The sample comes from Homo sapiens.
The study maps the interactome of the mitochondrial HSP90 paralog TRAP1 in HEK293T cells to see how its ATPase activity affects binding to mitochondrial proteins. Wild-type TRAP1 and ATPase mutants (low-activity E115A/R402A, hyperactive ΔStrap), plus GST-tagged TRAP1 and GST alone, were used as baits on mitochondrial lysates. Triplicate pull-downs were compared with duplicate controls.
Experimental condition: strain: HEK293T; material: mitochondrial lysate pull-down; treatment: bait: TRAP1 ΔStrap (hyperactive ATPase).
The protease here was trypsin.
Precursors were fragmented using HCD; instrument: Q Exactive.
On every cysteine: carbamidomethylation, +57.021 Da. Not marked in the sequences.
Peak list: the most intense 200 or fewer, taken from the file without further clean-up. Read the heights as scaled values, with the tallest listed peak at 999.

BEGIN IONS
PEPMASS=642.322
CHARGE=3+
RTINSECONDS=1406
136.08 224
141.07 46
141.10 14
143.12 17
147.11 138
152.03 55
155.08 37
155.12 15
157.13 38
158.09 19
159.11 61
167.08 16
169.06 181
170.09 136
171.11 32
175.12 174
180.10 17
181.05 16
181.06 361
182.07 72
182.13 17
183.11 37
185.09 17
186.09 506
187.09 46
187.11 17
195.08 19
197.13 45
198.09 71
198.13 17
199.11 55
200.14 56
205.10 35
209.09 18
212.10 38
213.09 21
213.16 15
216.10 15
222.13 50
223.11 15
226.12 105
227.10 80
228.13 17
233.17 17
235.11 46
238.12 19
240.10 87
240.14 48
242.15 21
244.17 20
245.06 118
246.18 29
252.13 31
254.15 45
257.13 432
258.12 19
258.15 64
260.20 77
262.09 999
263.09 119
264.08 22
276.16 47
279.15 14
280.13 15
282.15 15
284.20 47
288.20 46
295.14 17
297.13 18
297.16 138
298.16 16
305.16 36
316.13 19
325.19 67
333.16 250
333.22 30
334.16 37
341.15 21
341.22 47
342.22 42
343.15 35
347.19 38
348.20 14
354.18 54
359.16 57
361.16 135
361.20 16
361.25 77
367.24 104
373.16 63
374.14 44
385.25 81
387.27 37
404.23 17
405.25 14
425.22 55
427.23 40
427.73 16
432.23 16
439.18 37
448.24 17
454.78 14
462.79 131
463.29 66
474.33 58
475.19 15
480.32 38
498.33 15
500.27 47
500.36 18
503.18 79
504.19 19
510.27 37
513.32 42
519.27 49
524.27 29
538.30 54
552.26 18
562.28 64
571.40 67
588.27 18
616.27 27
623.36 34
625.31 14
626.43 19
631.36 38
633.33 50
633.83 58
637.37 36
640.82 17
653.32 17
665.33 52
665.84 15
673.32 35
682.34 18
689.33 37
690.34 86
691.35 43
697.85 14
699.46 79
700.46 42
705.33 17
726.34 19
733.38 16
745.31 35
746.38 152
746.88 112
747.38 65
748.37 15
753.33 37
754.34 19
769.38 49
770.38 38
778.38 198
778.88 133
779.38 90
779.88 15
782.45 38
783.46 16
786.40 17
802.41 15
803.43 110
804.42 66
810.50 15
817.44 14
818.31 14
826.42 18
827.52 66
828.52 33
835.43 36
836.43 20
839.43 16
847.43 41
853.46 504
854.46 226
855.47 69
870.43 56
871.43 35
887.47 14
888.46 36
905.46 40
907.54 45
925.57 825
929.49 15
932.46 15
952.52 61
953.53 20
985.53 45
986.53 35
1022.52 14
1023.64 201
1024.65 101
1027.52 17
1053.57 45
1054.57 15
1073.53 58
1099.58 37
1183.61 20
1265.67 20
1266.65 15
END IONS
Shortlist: {"GQALPEM[Oxidation]EIHLQTNAEK": 0.98}
Elemental formula: C81H133N23O29S
Cleavages seen: 11 of 16
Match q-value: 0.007
Source protein: Heat shock protein 75 kDa, mitochondrial (TRAP1, Q12931)
Specificity: one end was not made by the enzyme
Residues the ladder does not order: G1-Q2, P5-E6, M7-E8, I9-H10, T13-N14
Fragment matches: b(2)+ (186.09), b(3)+ (257.13), y(13)++ (778.38), b(2)-NH3+ (169.06), y(13)-CH4SO++ (746.38), y(1)+ (147.11), y(13)++ isotope (778.88), y(13)-CH4SO++ isotope (746.88), y(7)+ (803.43), y(13)++ 2nd isotope (779.38), b(3)-NH3+ (240.10), y(6)+ (690.34), internal-PEM[Oxidation]E (503.18), y(7)+ isotope (804.42), y(13)-CH4SO++ 2nd isotope (747.38), y(5)+ (562.28), y(15)++ (870.43), y(11)++ (665.33), y(11)-CH4SO++ (633.33), y(13)-H2O++ (769.38), y(2)+ (276.16), b(2)+ isotope (187.09), y(9)+ (1053.57), internal-PEM[Oxidation] (374.14), y(6)+ isotope (691.35), y(3)+ (347.19), internal-PEM[Oxidation]EIH (753.33), y(6)-NH3+ (673.32), internal-PEM[Oxidation]EI (616.27), a(2)+ (158.09), internal-PEM[Oxidation]E isotope (504.19), internal-PEM[Oxidation]EIH isotope (754.34), y(14)-NH3++ (826.42), b(12)++ (682.34), y(7)-NH3+ (786.40), y(11)++ isotope (665.84), y(9)+ isotope (1054.57), y(13)++ 3rd isotope (779.88), y(3)+ isotope (348.20)